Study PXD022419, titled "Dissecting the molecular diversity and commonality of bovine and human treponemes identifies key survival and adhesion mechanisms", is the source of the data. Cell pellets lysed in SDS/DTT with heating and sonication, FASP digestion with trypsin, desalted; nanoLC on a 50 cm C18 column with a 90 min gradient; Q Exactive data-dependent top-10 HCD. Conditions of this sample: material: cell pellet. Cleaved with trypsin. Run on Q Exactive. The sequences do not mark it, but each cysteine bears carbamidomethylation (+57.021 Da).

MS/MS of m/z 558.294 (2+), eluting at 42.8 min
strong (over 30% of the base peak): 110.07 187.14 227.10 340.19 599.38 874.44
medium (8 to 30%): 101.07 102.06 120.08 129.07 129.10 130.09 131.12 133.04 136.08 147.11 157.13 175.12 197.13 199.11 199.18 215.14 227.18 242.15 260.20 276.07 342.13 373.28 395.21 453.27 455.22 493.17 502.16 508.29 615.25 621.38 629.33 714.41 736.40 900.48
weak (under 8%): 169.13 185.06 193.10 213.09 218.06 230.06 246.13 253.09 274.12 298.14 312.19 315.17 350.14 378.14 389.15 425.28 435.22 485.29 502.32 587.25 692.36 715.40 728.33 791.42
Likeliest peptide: GALCDPEILK
ID confidence: high
Theoretical neutral mass: 1114.5692 Da; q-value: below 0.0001; From protein: SSD domain-containing protein (HMPREF9195_01202, A0AA87NQB9); Position in protein: 484-493; Measured neutral mass: 1114.573 Da
Labelled peaks: Imm-E 102.06 | b2 129.07 | y1-H2O 129.10 | y1-NH3 130.09 | Imm-C(cam) 133.04 | y1 147.11 | b3 242.15 | y2 260.20 | int. PEI 340.19 | int. DPE 342.13 | y3 373.28 | int. LCD 389.15 | int. PEIL 453.27 | int. DPEI 455.22 | int. CDPE 502.16 | y4 502.32 | y5 599.38 | y6 714.41 | y7 874.44